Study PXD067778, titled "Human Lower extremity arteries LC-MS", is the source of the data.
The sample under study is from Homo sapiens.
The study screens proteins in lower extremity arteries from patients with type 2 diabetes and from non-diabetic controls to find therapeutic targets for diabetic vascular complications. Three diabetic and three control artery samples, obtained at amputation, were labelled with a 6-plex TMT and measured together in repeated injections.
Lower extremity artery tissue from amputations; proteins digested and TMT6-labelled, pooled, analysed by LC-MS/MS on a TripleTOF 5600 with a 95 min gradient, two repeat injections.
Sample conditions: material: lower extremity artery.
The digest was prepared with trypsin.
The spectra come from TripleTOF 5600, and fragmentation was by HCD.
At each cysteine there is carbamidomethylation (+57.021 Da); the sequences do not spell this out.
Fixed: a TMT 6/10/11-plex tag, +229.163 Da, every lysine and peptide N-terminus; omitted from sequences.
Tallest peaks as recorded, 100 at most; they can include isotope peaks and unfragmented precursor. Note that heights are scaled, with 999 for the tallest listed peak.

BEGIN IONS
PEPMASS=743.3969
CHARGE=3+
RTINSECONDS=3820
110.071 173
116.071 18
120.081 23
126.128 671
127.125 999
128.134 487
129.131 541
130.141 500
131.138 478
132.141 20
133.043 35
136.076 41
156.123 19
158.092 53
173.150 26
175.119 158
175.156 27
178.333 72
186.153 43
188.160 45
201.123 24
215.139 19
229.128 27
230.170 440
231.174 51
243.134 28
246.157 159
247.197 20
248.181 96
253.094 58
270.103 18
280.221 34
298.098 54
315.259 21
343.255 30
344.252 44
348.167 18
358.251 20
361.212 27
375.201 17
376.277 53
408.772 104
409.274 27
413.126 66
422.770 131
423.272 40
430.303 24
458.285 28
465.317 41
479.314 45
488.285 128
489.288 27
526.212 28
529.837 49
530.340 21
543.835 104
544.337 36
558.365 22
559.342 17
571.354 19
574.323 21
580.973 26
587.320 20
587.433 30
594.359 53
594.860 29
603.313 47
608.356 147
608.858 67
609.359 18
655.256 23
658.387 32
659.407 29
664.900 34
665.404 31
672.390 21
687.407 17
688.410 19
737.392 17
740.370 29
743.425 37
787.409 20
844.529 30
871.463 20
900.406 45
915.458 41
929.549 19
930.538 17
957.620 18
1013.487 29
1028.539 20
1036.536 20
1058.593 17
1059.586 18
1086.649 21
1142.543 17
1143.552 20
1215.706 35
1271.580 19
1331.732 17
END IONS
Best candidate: KQELEEICHDLEAR
Estimated confidence: confident
Modified residues: only the fixed ones
Formula: C89[13C]8H160N24[15N]2O31S
Calculated mass: 2227.1673 Da
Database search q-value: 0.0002
Stretches of unproven order: none
Annotation:
- Imm-H, 110.071
- reporter, 126.128
- reporter, 127.125
- reporter, 128.134
- reporter, 129.131
- reporter, 130.141
- reporter, 131.138
- reporter isotope, 132.141
- Imm-C(cam), 133.043
- y1-NH3, 158.092
- y1, 175.119
- y2-NH3, 229.128
- tag ion, 230.170
- tag ion isotope, 231.174
- y2, 246.157
- b2++, 358.251
- y3, 375.201
- internal-CHD, 413.126
- b3++, 422.770
- b3++ isotope, 423.272
- b4++, 479.314
- y4, 488.285
- y4 isotope, 489.288
- internal-ICHD, 526.212
- b5++, 543.835
- b5++ isotope, 544.337
- b1, 587.433
- y5, 603.313
- b6++, 608.356
- b6++ isotope, 608.858
- b6++ 2nd isotope, 609.359
- b7++, 664.900
- b7++ isotope, 665.404
- precursor-H2O+++, 737.392
- y6, 740.370
- b3, 844.529
- y7, 900.406
- b4, 957.620
- y8, 1013.487
- b5, 1086.649
- y9, 1142.543
- y9 isotope, 1143.552
- b6, 1215.706
- y10, 1271.580